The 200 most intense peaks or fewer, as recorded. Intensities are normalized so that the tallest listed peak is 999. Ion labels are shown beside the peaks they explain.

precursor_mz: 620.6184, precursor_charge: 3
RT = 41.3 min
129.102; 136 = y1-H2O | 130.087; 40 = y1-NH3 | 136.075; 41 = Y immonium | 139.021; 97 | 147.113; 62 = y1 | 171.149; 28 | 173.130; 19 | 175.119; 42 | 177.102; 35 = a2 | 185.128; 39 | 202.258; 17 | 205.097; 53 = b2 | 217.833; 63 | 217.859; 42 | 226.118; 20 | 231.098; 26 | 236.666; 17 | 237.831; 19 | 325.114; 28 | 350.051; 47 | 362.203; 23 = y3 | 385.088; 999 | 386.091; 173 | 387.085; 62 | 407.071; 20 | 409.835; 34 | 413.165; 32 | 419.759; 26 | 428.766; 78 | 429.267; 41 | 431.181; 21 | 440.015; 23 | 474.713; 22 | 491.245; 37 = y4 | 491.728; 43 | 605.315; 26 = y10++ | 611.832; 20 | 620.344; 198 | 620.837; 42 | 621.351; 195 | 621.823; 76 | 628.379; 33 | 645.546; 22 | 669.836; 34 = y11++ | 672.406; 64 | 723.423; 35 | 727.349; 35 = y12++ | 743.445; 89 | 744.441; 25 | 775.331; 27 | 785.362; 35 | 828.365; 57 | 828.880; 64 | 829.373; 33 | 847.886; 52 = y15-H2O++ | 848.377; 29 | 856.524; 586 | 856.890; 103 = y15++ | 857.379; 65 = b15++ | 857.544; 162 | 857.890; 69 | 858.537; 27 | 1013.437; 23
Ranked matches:
- FGSDDEGRYLTQETNK - 0.99
Mass error: +0.0 ppm
Intensity explained: 16%
Source protein: Parathyroid hormone-related protein (Pthlh, P22858)

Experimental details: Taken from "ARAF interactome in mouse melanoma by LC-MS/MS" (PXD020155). Organism(s): Mus musculus. Sample conditions: strain: NRAS-mutated mouse melanoma cells; material: cultured melanoma cells; medium: HAM F-12 with 10% fetal bovine serum; extract: anti-ARAF immunoprecipitation, on-bead tryptic digest. Digestion of the proteins employed trypsin. Spectra from Q Exactive HF-X, fragmentation method HCD.